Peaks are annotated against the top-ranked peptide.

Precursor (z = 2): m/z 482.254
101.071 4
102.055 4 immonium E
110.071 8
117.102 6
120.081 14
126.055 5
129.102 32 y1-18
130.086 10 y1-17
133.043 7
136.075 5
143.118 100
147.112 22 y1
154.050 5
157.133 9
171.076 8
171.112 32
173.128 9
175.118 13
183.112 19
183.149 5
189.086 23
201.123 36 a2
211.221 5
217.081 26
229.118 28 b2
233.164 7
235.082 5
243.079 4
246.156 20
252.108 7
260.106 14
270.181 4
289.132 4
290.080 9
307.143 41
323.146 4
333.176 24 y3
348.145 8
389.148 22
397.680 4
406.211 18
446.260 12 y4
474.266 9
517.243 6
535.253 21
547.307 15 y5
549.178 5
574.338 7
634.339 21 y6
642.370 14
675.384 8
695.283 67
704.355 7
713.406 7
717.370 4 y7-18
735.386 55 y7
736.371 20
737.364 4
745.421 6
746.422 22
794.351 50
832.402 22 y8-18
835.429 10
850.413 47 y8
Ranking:
1. LDTSTLGEK - 0.99
Formula: C40H70N10O17
Calculated monoisotopic mass: 962.4920 Da
Protein match: EGF and laminin G domain-containing protein-like (LOC116295432, A0A6P8HRT5)
Position in protein: 131-139

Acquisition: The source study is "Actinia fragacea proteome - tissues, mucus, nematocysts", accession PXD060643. The sample under study is from Actinia fragacea. The sample: material: nematocysts; extract: SDT buffer protein extract, trypsin digest. Digestion enzyme: trypsin. Measured on Q Exactive HF.